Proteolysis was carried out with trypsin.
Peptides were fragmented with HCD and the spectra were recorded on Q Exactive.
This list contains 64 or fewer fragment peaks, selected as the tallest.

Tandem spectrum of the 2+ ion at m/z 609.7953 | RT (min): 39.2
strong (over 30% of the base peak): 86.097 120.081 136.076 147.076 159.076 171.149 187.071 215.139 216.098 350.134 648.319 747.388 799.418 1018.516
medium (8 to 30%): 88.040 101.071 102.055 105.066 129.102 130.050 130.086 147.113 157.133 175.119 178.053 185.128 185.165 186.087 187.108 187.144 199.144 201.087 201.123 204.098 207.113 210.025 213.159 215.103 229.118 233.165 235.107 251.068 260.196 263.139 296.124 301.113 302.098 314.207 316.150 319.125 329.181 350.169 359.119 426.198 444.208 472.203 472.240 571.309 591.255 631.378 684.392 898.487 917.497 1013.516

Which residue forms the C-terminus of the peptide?
Lysine [K].

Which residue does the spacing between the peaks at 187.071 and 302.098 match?
The difference is 115.027, which corresponds to aspartate (D), residue mass 115.027.

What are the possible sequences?
  DADGLVSGEEVK - confident

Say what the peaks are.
{"y1+": 147.113, "y6+": 648.319, "y7+": 747.388, "y9+": 917.497, "b2+": 187.071, "b3+": 302.098, "b4+": 359.119, "b5+": 472.203, "y1-H2O+": 129.102, "y1-NH3+": 130.086, "y6-NH3++": 316.150, "a1+": 88.040, "a2+": 159.076, "a5+": 444.208, "imm(L/I)": 86.097, "imm(E)": 102.055}

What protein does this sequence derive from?
Epidermal growth factor receptor substrate 15-like 1 (PLOB_00037555, A0ABN8S8A2), residues 269 to 280 (shared; other genes: 1).

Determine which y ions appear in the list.
y1, y6, y7 and y9.

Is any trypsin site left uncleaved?
Missed cleavages: none.

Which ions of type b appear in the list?
b2, b3, b4 and b5.